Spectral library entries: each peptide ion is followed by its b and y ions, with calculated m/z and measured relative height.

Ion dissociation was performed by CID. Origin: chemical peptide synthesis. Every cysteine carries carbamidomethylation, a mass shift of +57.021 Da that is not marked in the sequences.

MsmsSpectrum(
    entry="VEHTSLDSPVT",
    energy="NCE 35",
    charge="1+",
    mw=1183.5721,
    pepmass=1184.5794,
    mzs=[366.177,467.225,518.246,554.257,631.330,667.341,718.362,782.368,819.409,869.400,956.468,966.453,1065.521],
    intensities=[0.02,0.06,0.03,0.11,0.03,0.18,0.04,0.50,0.05,0.90,0.28,0.08,1.00],
    assignment=["b3","b4","y5","b5","y6","b6","y7","b7","y8","b8","y9","b9","b10"]
)

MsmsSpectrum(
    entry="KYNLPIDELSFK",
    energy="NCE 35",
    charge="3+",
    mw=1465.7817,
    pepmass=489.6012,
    mzs=[147.113,247.652,292.166,294.181,308.676,312.174,365.218,369.687,381.213,406.208,422.732,426.229,474.755,494.297,519.293,531.297,543.795,587.311,588.319,616.345,623.340,660.845,669.851,729.429,738.367,844.456,851.451,948.504,973.499],
    intensities=[0.01,0.02,0.01,0.08,0.70,0.03,0.36,0.33,0.30,0.08,0.26,0.02,0.64,0.11,0.61,0.04,0.20,0.08,0.02,0.43,0.21,0.06,0.09,0.20,1.00,0.06,0.12,0.03,0.04],
    assignment=["y1","y4++","b2","y2","b5++","y5++","b6++","y6++","y3","b3","b7++","y7++","y8++","y4","b4","y9++","b9++","b10++","y10++","b5","y5","b11++","y11++","b6","y6","b7","y7","y8","b8"]
)

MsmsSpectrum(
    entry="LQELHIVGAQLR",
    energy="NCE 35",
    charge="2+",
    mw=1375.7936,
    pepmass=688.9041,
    mzs=[242.150,288.203,322.198,371.193,416.262,417.248,445.758,447.269,484.277,487.299,503.811,544.320,545.306,568.333,601.848,621.336,632.362,643.389,734.420,756.473,833.488,890.509,893.532,961.547,1006.616,1089.605,1135.658,1202.689],
    intensities=[0.10,0.02,0.01,0.21,0.07,0.02,0.01,0.11,0.08,0.11,0.09,0.63,0.15,0.22,0.03,0.37,0.15,1.00,0.53,0.66,0.37,0.07,0.77,0.07,0.20,0.05,0.22,0.07],
    assignment=["b2","y2","y6++","b3","y3","b7++","b8++","y8++","b4","y4","y9++","y5","b10++","y10++","b11++","b5","y11++","y6","b6","y7","b7","b8","y8","b9","y9","b10","y10","b11"]
)

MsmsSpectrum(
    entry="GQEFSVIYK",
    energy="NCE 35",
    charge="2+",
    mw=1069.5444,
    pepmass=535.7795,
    mzs=[186.087,261.668,310.176,315.130,423.260,443.239,462.198,507.269,522.329,549.230,609.361,648.299,756.429,761.383,885.472,924.446],
    intensities=[0.24,0.02,0.44,0.16,0.21,0.02,0.11,0.14,0.10,0.03,0.25,0.09,0.49,0.28,1.00,0.09],
    assignment=["b2","y4++","y2","b3","y3","y7++","b4","y8++","y4","b5","y5","b6","y6","b7","y7","b8"]
)

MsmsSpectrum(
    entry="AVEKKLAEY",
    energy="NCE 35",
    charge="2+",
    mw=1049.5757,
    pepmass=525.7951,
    mzs=[171.113,182.081,300.155,311.124,312.174,370.737,376.221,382.161,428.250,435.258,440.742,490.277,495.245,556.345,623.340,669.429,740.466,751.435,869.509,880.477],
    intensities=[0.30,0.22,0.09,0.07,0.01,0.01,0.07,0.06,0.04,0.38,0.74,0.64,0.12,0.13,0.38,0.29,0.46,0.67,0.25,1.00],
    assignment=["b2","y1","b3","y2","y5++","b7++","y6++","y3","b4","b8++","y7++","y8++","y4","b5","y5","b6","b7","y6","b8","y7"]
)

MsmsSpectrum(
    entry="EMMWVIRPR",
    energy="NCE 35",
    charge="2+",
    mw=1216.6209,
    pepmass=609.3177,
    mzs=[175.119,261.090,271.182,272.172,320.716,392.131,413.756,428.273,479.276,522.262,541.357,544.796,578.210,640.425,677.279,790.363,826.505,946.464,957.545,1043.516],
    intensities=[0.03,0.11,0.02,0.18,0.03,0.08,0.16,0.10,0.28,0.01,0.21,1.00,0.10,0.20,0.07,0.02,0.15,0.20,0.05,0.07],
    assignment=["y1","b2","y4++","y2","y5++","b3","y6++","y3","y7++","b8++","y4","y8++","b4","y5","b5","b6","y6","b7","y7","b8"]
)

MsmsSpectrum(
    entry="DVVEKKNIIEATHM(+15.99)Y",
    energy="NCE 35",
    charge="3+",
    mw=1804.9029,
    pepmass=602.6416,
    mzs=[182.081,215.103,314.171,319.634,329.117,407.227,440.697,443.214,463.769,466.175,497.239,520.311,567.223,571.309,584.832,618.308,620.351,638.260,670.875,682.356,699.404,739.404,746.877,767.303,796.411,812.922,813.446,880.387,926.531,993.471],
    intensities=[0.04,0.18,0.07,0.02,0.18,0.02,0.04,0.05,0.09,0.09,0.05,0.11,0.15,0.05,0.11,0.05,0.05,0.27,0.04,0.25,0.09,0.89,0.35,0.73,1.00,0.13,0.13,0.27,0.07,0.02],
    assignment=["y1","b2","b3","y5++","y2","b7++","y7++","b4","b8++","y3","y8++","b9++","y4","b5","b10++","y10++","b11++","y5","b12++","y11++","b6","b13++","y12++","y6","y13++","b14++","b7","y7","b8","y8"]
)

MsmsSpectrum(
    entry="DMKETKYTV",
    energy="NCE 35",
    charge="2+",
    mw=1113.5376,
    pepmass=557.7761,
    mzs=[219.134,247.075,367.181,370.695,375.170,382.197,434.742,448.713,499.237,500.263,504.212,510.292,605.260,611.340,733.355,740.383,868.477,896.418,997.466],
    intensities=[0.10,0.03,0.01,0.01,0.74,0.03,0.24,0.03,0.87,0.98,0.12,0.05,0.06,0.15,0.09,1.00,0.13,0.07,0.10],
    assignment=["y2","b2","b6++","y6++","b3","y3","y7++","b7++","b8++","y8++","b4","y4","b5","y5","b6","y6","y7","b7","b8"]
)

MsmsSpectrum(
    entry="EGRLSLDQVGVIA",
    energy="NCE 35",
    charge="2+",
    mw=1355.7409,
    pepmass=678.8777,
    mzs=[203.139,343.172,359.229,456.257,458.297,499.767,528.278,543.289,577.812,586.356,634.354,656.373,701.383,771.400,899.458,998.527,1055.548,1154.616],
    intensities=[0.05,0.02,0.02,0.02,0.03,0.02,0.12,0.03,0.64,0.04,1.00,0.05,0.02,0.05,0.06,0.17,0.06,0.45],
    assignment=["y2","b3","y4","b4","y5","b9++","b10++","b5","b11++","y6","b12++","b6","y7","b7","b8","b9","b10","b11"]
)

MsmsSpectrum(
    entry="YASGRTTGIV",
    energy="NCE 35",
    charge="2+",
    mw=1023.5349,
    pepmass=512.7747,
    mzs=[231.170,235.108,288.192,322.140,323.698,389.239,395.725,397.693,431.243,454.235,490.287,535.262,636.310,646.388,703.410,737.358,790.442,794.379,861.479,907.463],
    intensities=[0.03,0.35,0.02,0.06,0.02,0.02,0.20,0.03,0.20,0.97,0.10,0.06,0.06,0.02,0.13,0.12,1.00,0.16,0.07,0.29],
    assignment=["y2","b2","y3","b3","y6++","y4","y8++","b8++","y9++","b9++","y5","b5","b6","y6","y7","b7","y8","b8","y9","b9"]
)

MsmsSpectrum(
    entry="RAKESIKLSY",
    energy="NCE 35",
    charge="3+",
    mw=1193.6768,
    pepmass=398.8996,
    mzs=[182.081,228.146,243.145,269.113,286.661,312.192,343.203,355.708,356.240,382.197,407.251,463.793,484.277,485.283,507.309,510.292,623.376,685.399,710.408],
    intensities=[0.44,0.09,0.20,0.16,0.04,0.04,0.04,0.04,0.25,0.04,0.09,0.25,0.05,0.11,1.00,0.18,0.07,0.04,0.13],
    assignment=["y1","b2","b4++","y2","b5++","y5++","b6++","y6++","b3","y3","b7++","b8++","y8++","b4","b9++","y4","y5","b6","y6"]
)

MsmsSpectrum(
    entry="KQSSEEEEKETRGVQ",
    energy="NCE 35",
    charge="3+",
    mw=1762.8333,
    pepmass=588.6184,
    mzs=[257.161,409.680,459.267,474.201,538.273,560.315,602.770,653.294,667.315,689.358,710.831,731.344,754.347,759.855,809.389,817.453,818.353,946.495,947.395,1075.538],
    intensities=[0.02,0.08,0.02,0.18,0.09,0.16,0.11,0.01,0.03,0.27,0.07,0.04,0.38,0.01,0.91,0.07,1.00,0.03,0.08,0.02],
    assignment=["b2","b7++","y4","b8++","y9++","y5","b10++","b11++","y11++","y6","y12++","b12++","y13++","b13++","b14++","y7","b7","y8","b8","y9"]
)